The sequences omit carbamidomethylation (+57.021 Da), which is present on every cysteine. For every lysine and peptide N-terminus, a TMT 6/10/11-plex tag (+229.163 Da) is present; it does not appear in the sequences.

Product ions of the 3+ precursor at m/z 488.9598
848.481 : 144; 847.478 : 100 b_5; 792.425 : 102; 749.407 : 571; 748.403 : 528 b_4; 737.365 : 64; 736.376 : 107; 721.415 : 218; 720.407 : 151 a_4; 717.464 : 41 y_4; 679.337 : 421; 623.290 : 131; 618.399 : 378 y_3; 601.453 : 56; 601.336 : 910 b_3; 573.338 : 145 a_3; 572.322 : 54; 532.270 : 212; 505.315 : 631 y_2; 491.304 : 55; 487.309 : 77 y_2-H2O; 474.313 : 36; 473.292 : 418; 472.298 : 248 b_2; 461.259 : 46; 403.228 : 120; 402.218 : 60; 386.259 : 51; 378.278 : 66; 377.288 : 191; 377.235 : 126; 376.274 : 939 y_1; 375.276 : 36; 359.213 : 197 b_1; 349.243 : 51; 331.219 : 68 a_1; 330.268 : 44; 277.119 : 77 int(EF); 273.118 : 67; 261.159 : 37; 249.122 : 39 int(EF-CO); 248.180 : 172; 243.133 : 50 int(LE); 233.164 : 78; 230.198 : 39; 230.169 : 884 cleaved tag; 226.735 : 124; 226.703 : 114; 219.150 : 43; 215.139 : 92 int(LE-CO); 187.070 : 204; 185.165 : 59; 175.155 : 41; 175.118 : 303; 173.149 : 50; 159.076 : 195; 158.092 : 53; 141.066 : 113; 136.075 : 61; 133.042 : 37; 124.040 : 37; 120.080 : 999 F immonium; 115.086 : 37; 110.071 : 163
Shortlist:
* ELEFVLEK (99%)
Modifications: only the fixed ones | Precursor error: -4.5 ppm | Matched intensity: 55% | Cleavages seen: 7 of 7 | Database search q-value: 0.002 | Measured neutral mass: 1463.858 Da | Residues whose order the peaks leave open: none

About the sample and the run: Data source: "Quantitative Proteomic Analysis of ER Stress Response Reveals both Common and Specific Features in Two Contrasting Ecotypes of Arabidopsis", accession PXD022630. The sample material stems from Arabidopsis thaliana. Experimental condition: material: whole seedlings. Proteins were subjected to digestion with trypsin. Tandem mass spectra were obtained on Q Exactive by means of HCD fragmentation.